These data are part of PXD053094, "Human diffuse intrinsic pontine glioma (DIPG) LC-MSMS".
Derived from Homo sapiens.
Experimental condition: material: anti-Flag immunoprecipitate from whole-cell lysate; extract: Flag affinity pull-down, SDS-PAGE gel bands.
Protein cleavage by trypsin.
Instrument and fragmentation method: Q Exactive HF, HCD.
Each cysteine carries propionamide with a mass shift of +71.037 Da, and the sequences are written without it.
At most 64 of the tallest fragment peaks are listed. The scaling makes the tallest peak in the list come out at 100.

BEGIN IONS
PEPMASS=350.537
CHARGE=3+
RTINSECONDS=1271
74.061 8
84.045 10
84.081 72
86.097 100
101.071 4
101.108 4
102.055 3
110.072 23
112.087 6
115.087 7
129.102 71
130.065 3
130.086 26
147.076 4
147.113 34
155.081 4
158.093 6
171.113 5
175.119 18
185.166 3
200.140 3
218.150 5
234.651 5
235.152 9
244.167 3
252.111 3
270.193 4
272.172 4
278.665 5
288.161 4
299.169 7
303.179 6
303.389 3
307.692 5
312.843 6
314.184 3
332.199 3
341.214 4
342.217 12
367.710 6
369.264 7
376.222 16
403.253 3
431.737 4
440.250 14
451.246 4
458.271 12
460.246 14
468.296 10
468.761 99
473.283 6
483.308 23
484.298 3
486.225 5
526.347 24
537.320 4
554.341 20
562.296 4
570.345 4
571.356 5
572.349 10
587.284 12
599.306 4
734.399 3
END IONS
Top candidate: LGQHRPVSR (near certain, 99%)
Molecular formula: C44H76N18O12
Calculated monoisotopic mass: 1048.5890 Da
Intensity explained: 44%
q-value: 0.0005
Measured neutral mass: 1048.589 Da
Order not fixed by the main ion series: P6-S8
Fragment ions: immonium Q-NH3 84.045, immonium L/I 86.097, immonium Q 101.071, immonium H 110.072, immonium R-NH3 112.087, y(1)-NH3 158.093, b(2) 171.113, y(1) 175.119, b(5)-NH3++ 288.161, b(3) 299.169, y(5)++ 307.692, y(8)+++ 312.843, y(6)-NH3++ 367.710, y(6)++ 376.222, y(7)-NH3++ 431.737, y(7)++ 440.250, y(4) 458.271, y(8)-NH3++ 460.246, y(8)++ 468.761, y(6)-NH3 734.399